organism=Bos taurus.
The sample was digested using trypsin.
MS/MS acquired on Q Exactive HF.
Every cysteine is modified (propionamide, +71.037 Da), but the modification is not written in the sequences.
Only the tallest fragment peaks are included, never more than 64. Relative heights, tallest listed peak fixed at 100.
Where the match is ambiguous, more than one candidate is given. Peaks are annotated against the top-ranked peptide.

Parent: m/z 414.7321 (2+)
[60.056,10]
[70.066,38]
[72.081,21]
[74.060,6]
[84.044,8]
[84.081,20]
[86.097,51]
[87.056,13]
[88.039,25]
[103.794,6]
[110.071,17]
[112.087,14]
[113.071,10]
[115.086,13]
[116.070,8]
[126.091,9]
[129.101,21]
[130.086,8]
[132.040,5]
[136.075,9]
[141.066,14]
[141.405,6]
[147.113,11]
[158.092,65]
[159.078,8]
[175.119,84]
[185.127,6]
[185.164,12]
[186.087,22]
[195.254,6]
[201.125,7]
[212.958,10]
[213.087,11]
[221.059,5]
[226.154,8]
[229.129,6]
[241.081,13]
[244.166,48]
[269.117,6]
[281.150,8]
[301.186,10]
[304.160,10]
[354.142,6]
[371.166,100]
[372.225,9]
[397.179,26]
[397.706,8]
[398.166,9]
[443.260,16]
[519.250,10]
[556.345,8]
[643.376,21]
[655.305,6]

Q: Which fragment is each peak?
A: {"Imm-P": 70.066, "Imm-K-NH3": 84.081, "Imm-L/I": 86.097, "a1": 87.056, "y1-H2O": 129.101, "y1-NH3": 130.086, "y1": 147.113, "a2": 158.092, "b2": 186.087, "y2-H2O": 226.154, "y2": 244.166, "y4": 372.225, "y5": 443.260, "y6": 556.345, "y7": 643.376}

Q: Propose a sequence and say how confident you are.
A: NASLAGAPK [99%]

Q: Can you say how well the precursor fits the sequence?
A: Computed m/z 414.7323, giving -0.6 ppm error.

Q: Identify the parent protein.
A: Protein-serine/threonine kinase (PDK2, Q29RH8), residues 42 to 50.